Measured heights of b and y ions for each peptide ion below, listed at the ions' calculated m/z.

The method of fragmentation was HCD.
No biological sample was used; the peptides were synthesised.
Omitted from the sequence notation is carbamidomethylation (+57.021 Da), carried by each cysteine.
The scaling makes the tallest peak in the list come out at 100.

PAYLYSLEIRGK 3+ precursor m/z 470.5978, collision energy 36
147.113/1.71 "y1"
169.097/58.94 "b2"
204.134/7.18 "y2"
237.163/3.63 "y4++"
301.685/1.51 "y5++"
332.160/85.79 "b3"
358.227/4.32 "y6++"
360.235/13.62 "y3"
401.743/5.29 "y7++"
445.245/32.71 "b4"
473.319/76.86 "y4"
483.274/3.72 "y8++"
539.816/2.14 "y9++"
602.362/100.00 "y5"
608.308/8.76 "b5"
695.340/4.25 "b6"
715.446/44.48 "y6"
802.478/83.45 "y7"
965.541/52.05 "y8"
1078.625/13.78 "y9"

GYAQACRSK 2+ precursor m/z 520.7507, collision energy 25
147.113/41.92 "y1"
221.092/45.17 "b2"
292.129/20.28 "b3"
375.190/14.97 "y6++"
390.246/6.18 "y3"
410.708/95.80 "y7++"
420.188/7.11 "b4"
492.240/100.00 "y8++"
550.277/23.41 "y4"
621.314/52.25 "y5"
749.372/36.67 "y6"
820.409/38.50 "y7"

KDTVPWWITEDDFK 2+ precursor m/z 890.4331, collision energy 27
147.113/5.76 "y1"
244.129/33.57 "b2"
294.181/21.66 "y2"
345.177/4.33 "b3"
409.208/7.46 "y3"
444.245/42.70 "b4"
524.235/3.42 "y4"
541.298/2.24 "b5"
653.278/4.68 "y5"
668.814/5.91 "y10++"
727.377/4.19 "b6"
754.325/14.82 "y6"
867.409/11.97 "y7"
913.457/5.89 "b7"
1026.541/7.23 "b8"
1053.489/11.22 "y8"
1127.588/1.50 "b9"
1239.568/6.01 "y9"
1256.631/2.03 "b10"
1336.621/100.00 "y10"
1371.658/2.40 "b11"
1435.689/2.73 "y11"
1486.685/9.45 "b12"
1536.737/3.53 "y12"
1633.753/1.41 "b13"
1651.764/2.67 "y13"

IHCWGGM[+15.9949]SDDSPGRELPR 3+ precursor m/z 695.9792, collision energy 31
175.119/4.13 "y1"
251.150/92.19 "b2"
272.172/4.03 "y2"
299.134/0.99 "b4++"
385.256/7.06 "y3"
411.181/32.91 "b3"
412.741/4.13 "y7++"
456.257/61.96 "y8++"
513.770/25.71 "y9++"
571.283/1.09 "y10++"
597.260/3.45 "b4"
614.799/4.04 "y11++"
654.282/1.36 "b5"
716.828/7.77 "y13++"
745.339/34.33 "y14++"
838.378/48.58 "y15++"
911.506/13.54 "y8"
918.394/100.00 "y16++"
1026.533/3.19 "y9"
1175.424/1.46 "b10"

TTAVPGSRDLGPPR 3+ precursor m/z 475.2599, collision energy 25
203.103/9.17 "b2"
274.140/9.44 "b3"
369.224/0.29 "y3"
373.208/3.10 "b4"
405.733/0.04 "y7++"
426.246/0.44 "y4"
449.249/0.21 "y8++"
470.261/0.09 "b5"
477.759/1.73 "y9++"
526.286/100.00 "y10++"
527.282/8.98 "b6"
539.330/4.08 "y5"
575.820/14.78 "y11++"
611.339/68.95 "y12++"
654.357/0.24 "y6"
661.862/6.60 "y13++"
1051.564/0.05 "y10"

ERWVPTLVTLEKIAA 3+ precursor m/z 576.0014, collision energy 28
161.092/18.29 "y2"
274.176/2.50 "y3"
286.151/3.01 "b2"
286.153/3.01 "b4++"
322.703/4.33 "y6++"
334.679/5.75 "b5++"
373.226/13.84 "y7++"
385.203/9.52 "b6++"
402.271/14.58 "y4"
422.761/6.74 "y8++"
441.745/23.34 "b7++"
491.279/13.87 "b8++"
531.314/58.15 "y5"
541.803/20.13 "b9++"
571.299/40.09 "b4"
578.353/2.01 "y11++"
644.398/38.48 "y6"
662.867/3.10 "b11++"
720.927/2.06 "y13++"
726.914/4.53 "b12++"
745.445/75.05 "y7"
769.399/51.86 "b6"
783.456/24.71 "b13++"
818.975/11.14 "b14++"
844.514/17.68 "y8"
882.483/100.00 "b7"
957.598/2.25 "y9"
981.552/27.37 "b8"
1082.599/6.30 "b9"
1195.683/2.82 "b10"
1324.726/8.42 "b11"